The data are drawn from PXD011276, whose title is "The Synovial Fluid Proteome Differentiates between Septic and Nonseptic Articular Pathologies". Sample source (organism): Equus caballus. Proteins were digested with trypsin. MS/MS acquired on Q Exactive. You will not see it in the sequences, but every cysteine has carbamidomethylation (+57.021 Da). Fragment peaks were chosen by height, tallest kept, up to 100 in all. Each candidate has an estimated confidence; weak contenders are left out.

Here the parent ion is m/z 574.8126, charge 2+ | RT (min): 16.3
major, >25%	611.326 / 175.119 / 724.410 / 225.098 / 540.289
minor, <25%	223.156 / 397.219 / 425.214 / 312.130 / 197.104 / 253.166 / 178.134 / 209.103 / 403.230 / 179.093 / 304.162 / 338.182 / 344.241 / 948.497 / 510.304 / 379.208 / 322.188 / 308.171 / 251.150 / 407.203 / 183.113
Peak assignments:
- 175.119: y1
- 304.162: y2
- 403.230: y3
- 540.289: y4
- 611.326: y5
- 724.410: y6
- 948.497: y8
- 425.214: b4
- 183.113: b2-H2O
- 407.203: b4-H2O
- 397.219: a4
- 197.104: internal-SH-CO
- 209.103: internal-AH
- 223.156: internal-HI-CO
- 225.098: internal-SH
- 251.150: internal-HI
- 308.171: internal-AHV
- 312.130: internal-SSH
- 322.188: internal-HIA
- 338.182: internal-SHI
Peptide: LSSHIAHVER
Match confidence: confident
Mods: none; Calculated mass: 1147.6098 Da; Mass error: +0.7 ppm; Intensity explained: 87%; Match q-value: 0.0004; Protein's organism: Equus caballus; Order not fixed by the main ion series: L1-S2, S3-H4